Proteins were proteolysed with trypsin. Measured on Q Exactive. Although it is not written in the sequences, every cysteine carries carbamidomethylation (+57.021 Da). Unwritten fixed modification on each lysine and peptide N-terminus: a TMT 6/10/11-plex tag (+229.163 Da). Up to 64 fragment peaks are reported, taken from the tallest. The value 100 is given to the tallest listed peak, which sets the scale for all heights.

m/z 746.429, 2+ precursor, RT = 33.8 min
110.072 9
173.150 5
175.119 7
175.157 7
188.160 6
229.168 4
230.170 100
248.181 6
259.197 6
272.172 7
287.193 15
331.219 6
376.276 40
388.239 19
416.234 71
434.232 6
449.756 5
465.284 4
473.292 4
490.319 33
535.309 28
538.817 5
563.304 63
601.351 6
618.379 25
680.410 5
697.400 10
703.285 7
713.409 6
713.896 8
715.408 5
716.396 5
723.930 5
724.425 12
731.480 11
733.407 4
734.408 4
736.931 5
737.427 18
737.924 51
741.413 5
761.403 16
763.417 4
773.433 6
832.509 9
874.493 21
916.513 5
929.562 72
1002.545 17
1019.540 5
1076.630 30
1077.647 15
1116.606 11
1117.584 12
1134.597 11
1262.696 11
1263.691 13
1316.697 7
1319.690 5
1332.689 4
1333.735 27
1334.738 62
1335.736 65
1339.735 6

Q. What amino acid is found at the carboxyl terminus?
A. That is lysine (K).

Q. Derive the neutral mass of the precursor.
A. Result 1490.843 Da; calc: (m/z − 1.00728) × 2.

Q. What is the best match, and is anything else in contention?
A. GEFPTLQNK
Confidence in the match: very high

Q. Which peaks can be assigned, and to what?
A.
376.28,y1
490.32,y2
618.38,y3
832.51,y5
929.56,y6
465.28,y6²⁺
1076.63,y7
538.82,y7²⁺
287.19,b1
416.23,b2
563.30,b3
761.40,b5
874.49,b6
1002.55,b7
473.29,y2-NH3
601.35,y3-NH3
259.20,a1
388.24,a2
535.31,a3
733.41,a5
737.43,precursor-H2O²⁺
737.92,precursor-NH3²⁺
230.17,tag ion

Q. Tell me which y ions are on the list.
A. y1, y2, y3, y5, y6 and y7.

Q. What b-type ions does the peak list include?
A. b1, b2, b3, b5, b6 and b7.